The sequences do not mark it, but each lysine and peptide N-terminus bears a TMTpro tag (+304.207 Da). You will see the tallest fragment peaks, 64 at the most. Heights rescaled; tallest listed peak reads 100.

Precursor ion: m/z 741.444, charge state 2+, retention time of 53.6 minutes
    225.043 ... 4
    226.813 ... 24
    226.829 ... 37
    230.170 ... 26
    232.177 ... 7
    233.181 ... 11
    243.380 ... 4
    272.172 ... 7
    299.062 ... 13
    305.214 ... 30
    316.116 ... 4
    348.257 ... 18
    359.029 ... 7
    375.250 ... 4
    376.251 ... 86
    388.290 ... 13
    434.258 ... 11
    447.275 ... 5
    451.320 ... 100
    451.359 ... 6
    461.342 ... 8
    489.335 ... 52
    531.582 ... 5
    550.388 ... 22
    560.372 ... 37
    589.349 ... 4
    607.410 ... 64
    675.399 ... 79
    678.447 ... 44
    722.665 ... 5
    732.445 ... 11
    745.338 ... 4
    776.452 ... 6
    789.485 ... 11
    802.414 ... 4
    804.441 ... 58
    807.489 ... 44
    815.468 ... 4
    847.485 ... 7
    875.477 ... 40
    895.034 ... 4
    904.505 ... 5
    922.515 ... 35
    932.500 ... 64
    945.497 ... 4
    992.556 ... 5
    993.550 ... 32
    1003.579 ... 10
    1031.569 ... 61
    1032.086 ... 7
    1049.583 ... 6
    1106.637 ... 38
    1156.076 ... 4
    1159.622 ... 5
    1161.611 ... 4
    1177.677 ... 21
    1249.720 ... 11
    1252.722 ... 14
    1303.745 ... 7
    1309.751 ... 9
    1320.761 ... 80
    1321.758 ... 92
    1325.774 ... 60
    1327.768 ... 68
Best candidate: ALADEAGVK - 99%
Mods: only the fixed ones; Formula: C53[13C]14H114N12[15N]4O20; Monoisotopic mass: 1480.8746 Da; Matched intensity: 61%; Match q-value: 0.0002; Source protein: Putative methyl accepting chemotaxis protein (Bd1340, Q6MNB9); Protein positions: 103-111; Organism: Bdellovibrio bacteriovorus; Precursor neutral mass: 1480.873 Da
Assigned peaks:
451.320 → y1
550.388 → y2
607.410 → y3
678.447 → y4
807.489 → y5
922.515 → y6
993.550 → y7
1106.637 → y8
376.251 → b1
489.335 → b2
560.372 → b3
675.399 → b4
804.441 → b5
875.477 → b6
932.500 → b7
1031.569 → b8
789.485 → y5-H2O
904.505 → y6-H2O
348.257 → a1
461.342 → a2
776.452 → a5
847.485 → a6
1003.579 → a8
732.445 → precursor-H2O^2+
316.116 → int ADE
305.214 → tag ion

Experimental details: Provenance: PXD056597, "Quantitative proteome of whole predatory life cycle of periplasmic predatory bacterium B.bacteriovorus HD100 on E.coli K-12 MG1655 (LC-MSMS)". The sample was taken from Bdellovibrio bacteriovorus HD100. Sample details: strain: HD100 and K-12 MG1655; material: cell pellet; genotype: wild type; medium: Ca/HEPES buffer. The digestion used trypsin. Source instrument: Orbitrap Fusion Lumos.